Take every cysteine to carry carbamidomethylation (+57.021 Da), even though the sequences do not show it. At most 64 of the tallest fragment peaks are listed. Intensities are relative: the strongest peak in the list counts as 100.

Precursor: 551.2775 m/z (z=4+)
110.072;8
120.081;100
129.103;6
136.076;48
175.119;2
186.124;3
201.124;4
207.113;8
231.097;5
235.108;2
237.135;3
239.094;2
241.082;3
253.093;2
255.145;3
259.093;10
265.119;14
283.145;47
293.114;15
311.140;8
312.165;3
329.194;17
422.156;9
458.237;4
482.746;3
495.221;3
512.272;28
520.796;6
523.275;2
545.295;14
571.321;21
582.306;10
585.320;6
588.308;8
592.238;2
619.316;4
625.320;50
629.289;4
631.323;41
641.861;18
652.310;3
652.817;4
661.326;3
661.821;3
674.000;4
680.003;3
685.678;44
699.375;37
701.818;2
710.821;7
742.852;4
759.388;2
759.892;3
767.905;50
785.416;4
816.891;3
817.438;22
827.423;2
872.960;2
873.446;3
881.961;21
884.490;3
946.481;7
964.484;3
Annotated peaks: y7 = 884.490, y8++ = 520.796, y9++ = 585.320, y10++ = 641.861, y11++ = 699.375, y12++ = 767.905, y12+++ = 512.272, y13++ = 817.438, y13+++ = 545.295, y14++ = 881.961, y14+++ = 588.308, y15++ = 946.481, y15+++ = 631.323, y16+++ = 685.678, b2 = 311.140, y2-NH3 = 293.114, y12-NH3++ = 759.388, y14-H2O++ = 872.960, y14-NH3++ = 873.446, a2 = 283.145, YA-CO internal = 207.113, EE-CO internal = 231.097, YA internal = 235.108, VH internal = 237.135, EE-H2O internal = 241.082, HD internal = 253.093, EE internal = 259.093, YEE internal = 422.156, EEVH internal = 495.221, imm H = 110.072, imm F = 120.081, imm Y = 136.076, y12-NH3++ 13C = 759.892
Potential peptides:
1. FYEEVHDLERKYAVLYQ, probability 99%
Modifications: none
Formula: C103H148N24O30
Theoretical neutral mass: 2201.0793 Da
Explained intensity: 75%
Protein: Nucleosome assembly protein 1-like 1 (NAP1L1, P55209)
Position in protein: 95-111
Precursor neutral mass: 2201.081 Da
Stretches of unproven order: K11-Q17

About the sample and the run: The biological source of the sample is Homo sapiens. Fragmentation was carried out by HCD.